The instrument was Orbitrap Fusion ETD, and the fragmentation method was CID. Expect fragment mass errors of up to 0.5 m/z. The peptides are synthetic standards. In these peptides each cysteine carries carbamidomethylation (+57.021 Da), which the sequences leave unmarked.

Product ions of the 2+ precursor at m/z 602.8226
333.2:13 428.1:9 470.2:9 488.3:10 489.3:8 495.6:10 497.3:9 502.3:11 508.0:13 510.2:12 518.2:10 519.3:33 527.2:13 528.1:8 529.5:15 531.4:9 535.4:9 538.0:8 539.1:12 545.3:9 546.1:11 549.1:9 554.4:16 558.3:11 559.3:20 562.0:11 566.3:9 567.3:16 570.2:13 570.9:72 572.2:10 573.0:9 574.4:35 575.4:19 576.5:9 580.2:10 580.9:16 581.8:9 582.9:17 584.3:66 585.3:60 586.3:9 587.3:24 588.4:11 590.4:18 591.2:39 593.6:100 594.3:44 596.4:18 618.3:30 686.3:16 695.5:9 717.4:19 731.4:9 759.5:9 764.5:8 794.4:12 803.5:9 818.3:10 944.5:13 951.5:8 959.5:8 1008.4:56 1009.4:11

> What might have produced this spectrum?
PVGSM[+15.9949]VVSVSAR, 0.99

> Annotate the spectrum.
333.2 (y(3)) | 470.2 (b(5)-H2O) | 488.3 (b(5)) | 519.3 (y(5)) | 554.4 (y(11)^2) | 587.3 (b(6)) | 588.4 (b(6) iso1) | 593.6 (p-H2O^2) | 618.3 (y(6)) | 686.3 (b(7)) | 717.4 (y(7)) | 951.5 (y(9)) | 959.5 (b(10)) | 1008.4 (y(10)) | 1009.4 (y(10) iso1)

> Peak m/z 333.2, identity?
You are looking at y(3) at m/z 333.2, which corresponds to the last 3 residues (SAR), charge 1+.

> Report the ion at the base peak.
At m/z 593.6: p-H2O^2, corresponding to the whole peptide after loss of water.

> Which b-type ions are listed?
b5, b6, b7 and b10.